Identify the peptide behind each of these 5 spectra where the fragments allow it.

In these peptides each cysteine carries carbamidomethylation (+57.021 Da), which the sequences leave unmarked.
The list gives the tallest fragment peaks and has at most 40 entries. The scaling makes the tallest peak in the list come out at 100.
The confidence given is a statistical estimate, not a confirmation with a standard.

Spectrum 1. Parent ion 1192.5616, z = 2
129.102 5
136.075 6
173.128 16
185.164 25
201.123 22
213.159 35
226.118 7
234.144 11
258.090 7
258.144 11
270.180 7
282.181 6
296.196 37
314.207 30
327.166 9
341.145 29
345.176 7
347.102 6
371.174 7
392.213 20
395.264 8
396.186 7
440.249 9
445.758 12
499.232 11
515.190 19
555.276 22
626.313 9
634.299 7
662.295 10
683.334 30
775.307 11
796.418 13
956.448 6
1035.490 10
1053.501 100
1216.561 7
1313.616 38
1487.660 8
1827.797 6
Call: (carb)-IVTVGSPAGDMPYPCLGAYGTSK
Match confidence: highly likely
Alternative assignments: none
Modifications: carbamylation on the N-terminus
Intensity explained: 62%
Bonds covered: 10 of 22
From protein: 11-beta-hydroxysteroid dehydrogenase type 2 (HSD11B2, P80365)
Observed mass: 2383.109 Da
What each peak is: y2 at 234.14; y4 at 392.21; y5 at 555.28; y6 at 626.31; y7 at 683.33; y8 at 796.42; y9 at 956.45; y10 at 1053.50; y11 at 1216.56; y12 at 1313.62; y10-H2O at 1035.49; a1 at 129.10; int(VT-CO) at 173.13; int(VT) at 201.12; int(PAG) at 226.12; int(PC) at 258.09; int(TVG) at 258.14; int(PAGD) at 341.15; int(TVGS) at 345.18; int(PCL) at 371.17; int(PCLGA) at 499.23; int(PCLGAY) at 662.30; Y immonium at 136.08

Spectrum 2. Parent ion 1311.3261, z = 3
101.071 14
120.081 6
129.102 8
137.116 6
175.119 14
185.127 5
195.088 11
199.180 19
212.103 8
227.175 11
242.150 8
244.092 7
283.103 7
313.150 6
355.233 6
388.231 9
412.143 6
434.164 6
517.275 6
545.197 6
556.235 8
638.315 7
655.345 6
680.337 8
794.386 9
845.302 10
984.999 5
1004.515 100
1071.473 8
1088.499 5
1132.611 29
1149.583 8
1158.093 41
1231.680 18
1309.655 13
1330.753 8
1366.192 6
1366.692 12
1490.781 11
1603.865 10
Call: ILQGNEN(deam)GNFIISTDPNTNEGVLCVVKPLNYEVNR
Match confidence: highly likely
Alternative assignments: ILQGNENGN(deam)FIISTDPNTNEGVLCVVKPLNYEVNR (less likely)
Same sequence; the site is what is uncertain.
Modifications: deamidation on N7
Intensity explained: 87%
Bonds covered: 18 of 34
From protein: Desmocollin-1 (DSC1, Q08554)
Observed mass: 3930.956 Da
What each peak is (top candidate): y1 at 175.12; y3 at 388.23; y4 at 517.28; y5 at 680.34; y6 at 794.39; y8 at 1004.52; y9 at 1132.61; y10 at 1231.68; y11 at 1330.75; y12 at 1490.78; y13 at 1603.87; y20²⁺ at 1158.09; y23²⁺ at 1309.66; y24²⁺ at 1366.19; b2 at 227.18; b3 at 355.23; b6 at 655.35; b10 at 1088.50; y20-NH3²⁺ at 1149.58; b6-NH3 at 638.32; b10-NH3 at 1071.47; a2 at 199.18; int(PN) at 212.10; int(LQ) at 242.15; int(NE) at 244.09; int(PNT) at 313.15; int(N(deam)GNF) at 434.16; int(PNTNE) at 556.24; Q immonium at 101.07; F immonium at 120.08; y24²⁺+i at 1366.69

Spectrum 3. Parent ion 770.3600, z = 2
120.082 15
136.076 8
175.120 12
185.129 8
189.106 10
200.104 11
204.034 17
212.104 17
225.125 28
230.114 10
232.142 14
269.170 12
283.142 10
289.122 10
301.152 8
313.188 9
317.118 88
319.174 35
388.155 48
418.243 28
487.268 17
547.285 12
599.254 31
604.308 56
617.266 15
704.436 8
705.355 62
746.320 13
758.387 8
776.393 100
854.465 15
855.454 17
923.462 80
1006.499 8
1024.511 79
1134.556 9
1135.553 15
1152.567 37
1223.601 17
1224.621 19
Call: (carb)-CLAQTFATGEVSGR
Match confidence: highly likely
Alternative assignments: none
Modifications: carbamylation on the N-terminus
Intensity explained: 65%
Bonds covered: 12 of 13
From protein: Phenylethanolamine N-methyltransferase (PNMT, P11086)
Observed mass: 1538.705 Da
What each peak is: y1 at 175.12; y2 at 232.14; y3 at 319.17; y4 at 418.24; y5 at 547.29; y6 at 604.31; y7 at 705.36; y8 at 776.39; y9 at 923.46; y10 at 1024.51; y11 at 1152.57; y12 at 1223.60; y8-H2O at 758.39; y10-H2O at 1006.50; y11-H2O at 1134.56; y11-NH3 at 1135.55; int(LA) at 185.13; int(AQ) at 200.10; int(QT-H2O) at 212.10; int(QT) at 230.11; int(AQT-H2O) at 283.14; int(AQT) at 301.15; int(LAQ) at 313.19; F immonium at 120.08

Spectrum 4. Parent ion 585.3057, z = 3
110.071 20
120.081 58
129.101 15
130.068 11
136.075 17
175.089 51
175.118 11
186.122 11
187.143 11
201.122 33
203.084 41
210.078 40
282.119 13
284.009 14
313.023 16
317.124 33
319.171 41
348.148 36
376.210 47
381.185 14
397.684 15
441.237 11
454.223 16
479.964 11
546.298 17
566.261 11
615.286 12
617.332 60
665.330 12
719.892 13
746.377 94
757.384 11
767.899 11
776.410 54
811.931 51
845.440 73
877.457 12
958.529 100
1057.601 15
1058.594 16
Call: MANVGSHVLVEANLSGR
Match confidence: almost certain
Alternative assignments: none
Modifications: none
Intensity explained: 65%
Bonds covered: 11 of 16
From protein: Checkpoint protein HUS1B (HUS1B, Q8NHY5)
Observed mass: 1752.895 Da
What each peak is: y1 at 175.12; y3 at 319.17; y5 at 546.30; y6 at 617.33; y7 at 746.38; y8 at 845.44; y9 at 958.53; y10 at 1057.60; y15²⁺ at 776.41; y16²⁺ at 811.93; b2 at 203.08; b3 at 317.12; y15-NH3²⁺ at 767.90; a2 at 175.09; prec²⁺ at 877.46; int(LS) at 201.12; int(GSH) at 282.12; int(VGSH) at 381.19; H immonium at 110.07

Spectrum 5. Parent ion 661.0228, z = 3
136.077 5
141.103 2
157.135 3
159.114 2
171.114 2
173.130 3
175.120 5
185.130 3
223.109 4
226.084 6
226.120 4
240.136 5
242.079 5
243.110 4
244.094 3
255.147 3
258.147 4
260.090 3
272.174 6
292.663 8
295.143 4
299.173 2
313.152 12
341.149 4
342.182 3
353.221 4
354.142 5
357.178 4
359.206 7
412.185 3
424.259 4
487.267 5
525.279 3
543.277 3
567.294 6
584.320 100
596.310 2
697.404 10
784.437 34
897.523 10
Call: GDSVALAVQN(deam)QLSIPQSPR
Match confidence: less likely
Alternative assignments: GDSVALAVQ(deam)NQLSIPQSPR (less likely); GDSVALAVQNQ(deam)LSIPQSPR (less likely); GDSVALAVQNQLSIPQSPR selected as M+1 (less likely)
From protein: Serine/threonine-protein kinase 16 (STK16, O75716)
Observed mass: 1980.047 Da
What each peak is (top candidate): y1 at 175.12; y2 at 272.17; y3 at 359.21; y4 at 487.27; y5 at 584.32; y5²⁺ at 292.66; y6 at 697.40; y7 at 784.44; y8 at 897.52; b3 at 260.09; b6 at 543.28; y2-NH3 at 255.15; y3-NH3 at 342.18; y5-NH3 at 567.29; b3-H2O at 242.08; b4-H2O at 341.15; b5-H2O at 412.19; b7-H2O at 596.31; int(AL-CO) at 157.14; int(VA) at 171.11; int(AL) at 185.13; int(PQ) at 226.12; int(SVA-H2O) at 240.14; int(QN(deam)) at 244.09; int(SVA) at 258.15; int(PQS-H2O) at 295.14; int(AVQ) at 299.17; int(PQS) at 313.15; int(N(deam)QL) at 357.18

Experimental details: Sample source (organism): Homo sapiens. Proteins were subjected to digestion with trypsin. Fragmentation by HCD.